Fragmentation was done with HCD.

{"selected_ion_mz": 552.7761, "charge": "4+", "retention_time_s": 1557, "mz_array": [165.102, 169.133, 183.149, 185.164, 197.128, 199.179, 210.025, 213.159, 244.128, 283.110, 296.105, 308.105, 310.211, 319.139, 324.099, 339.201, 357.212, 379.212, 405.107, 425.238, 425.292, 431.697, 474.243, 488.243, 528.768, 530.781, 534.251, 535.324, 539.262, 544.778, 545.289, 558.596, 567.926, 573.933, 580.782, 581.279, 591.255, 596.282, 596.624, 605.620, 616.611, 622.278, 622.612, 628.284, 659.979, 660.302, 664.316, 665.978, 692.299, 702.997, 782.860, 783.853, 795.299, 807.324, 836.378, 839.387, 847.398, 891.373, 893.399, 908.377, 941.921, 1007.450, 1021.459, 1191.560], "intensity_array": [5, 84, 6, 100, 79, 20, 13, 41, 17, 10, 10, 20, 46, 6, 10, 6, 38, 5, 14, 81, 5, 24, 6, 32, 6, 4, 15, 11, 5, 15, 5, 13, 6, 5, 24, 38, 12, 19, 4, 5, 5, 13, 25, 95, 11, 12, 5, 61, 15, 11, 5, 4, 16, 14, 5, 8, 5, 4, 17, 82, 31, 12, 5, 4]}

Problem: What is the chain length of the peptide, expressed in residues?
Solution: Peptide length = 19 residues.

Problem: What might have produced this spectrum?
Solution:
- VILPNNDRHQITDTTNGHY - very strong, 99%

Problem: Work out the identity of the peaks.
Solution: a2 185.164, b2 213.159, y2 319.139, int. HQI 379.212, y5 591.255, y16(3+) 628.284, y17(3+) 665.978, y6 692.299, y7 807.324, y14(2+) 836.378, y15(2+) 893.399, y8 908.377, y16(2+) 941.921, y9 1021.459